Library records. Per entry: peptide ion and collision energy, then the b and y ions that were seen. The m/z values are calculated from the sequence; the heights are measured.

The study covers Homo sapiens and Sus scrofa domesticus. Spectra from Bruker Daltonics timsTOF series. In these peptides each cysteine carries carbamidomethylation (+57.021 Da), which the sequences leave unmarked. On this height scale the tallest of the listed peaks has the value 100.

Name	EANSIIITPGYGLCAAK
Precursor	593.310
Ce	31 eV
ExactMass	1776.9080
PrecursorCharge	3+
|peak|mass/charge|int|label|
|-----|-----|-----|-----|
|1|402.1619|73|b4|
|2|468.7340|46|y9++|
|3|515.2460|80|b5|
|4|519.2579|100|y10++|
|5|619.3232|46|y6|
|6|628.3301|28|b6|
|7|741.4141|25|b7|
|8|782.3865|55|y7|
|9|839.4080|38|y8|
|10|936.4608|71|y9|
|11|1037.5084|44|y10|

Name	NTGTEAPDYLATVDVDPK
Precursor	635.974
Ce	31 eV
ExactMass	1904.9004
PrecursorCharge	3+
|peak|mass/charge|int|label|
|-----|-----|-----|-----|
|1|244.1656|89|y2|
|2|458.2609|21|y4|
|3|573.2878|75|y5|
|4|574.2467|82|b6|
|5|666.8377|52|y12++|
|6|672.3563|100|y6|
|7|773.4039|87|y7|
|8|786.3264|47|b8|
|9|844.4411|51|y8|
|10|949.3898|47|b9|
|11|957.5251|26|y9|
|12|1062.4739|25|b10|
|13|1332.6682|40|y12|

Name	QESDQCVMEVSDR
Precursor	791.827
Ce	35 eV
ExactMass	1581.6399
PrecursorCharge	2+
|peak|mass/charge|int|label|
|-----|-----|-----|-----|
|1|258.1085|32|b2|
|2|290.1459|21|y2|
|3|345.1405|17|b3|
|4|377.1779|93|y3|
|5|460.1674|51|b4|
|6|476.2463|66|y4|
|7|588.2260|26|b5|
|8|605.2889|83|y5|
|9|736.3294|100|y6|
|10|748.2567|17|b6|
|11|835.3978|52|y7|
|12|847.3251|14|b7|
|13|978.3655|15|b8|
|14|995.4285|69|y8|
|15|1107.4081|21|b9|
|16|1123.4871|12|y9|
|17|1206.4766|13|b10|
|18|1238.5140|15|y10|
|19|1293.5085|5|b11|
|20|1325.5460|9|y11|
|21|1454.5886|6|y12|

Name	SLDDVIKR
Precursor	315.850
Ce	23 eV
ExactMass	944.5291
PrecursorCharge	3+
|peak|mass/charge|int|label|
|-----|-----|-----|-----|
|1|303.2139|38|y2|
|2|373.2138|34|y6++|
|3|416.2980|100|y3|
|4|515.3664|21|y4|
|5|630.3933|40|y5|
|6|745.4203|21|y6|

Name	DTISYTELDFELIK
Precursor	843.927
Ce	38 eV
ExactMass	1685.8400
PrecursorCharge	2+
|peak|mass/charge|int|label|
|-----|-----|-----|-----|
|1|217.0819|91|b2|
|2|260.1969|95|y2|
|3|330.1660|64|b3|
|4|373.2809|82|y3|
|5|417.1980|61|b4|
|6|502.3235|71|y4|
|7|580.2613|54|b5|
|8|649.3920|49|y5|
|9|764.4189|70|y6|
|10|877.5029|77|y7|
|11|923.4357|50|b8|
|12|1006.5455|61|y8|
|13|1107.5933|100|y9|
|14|1185.5310|65|b10|
|15|1270.6565|49|y10|
|16|1357.6886|84|y11|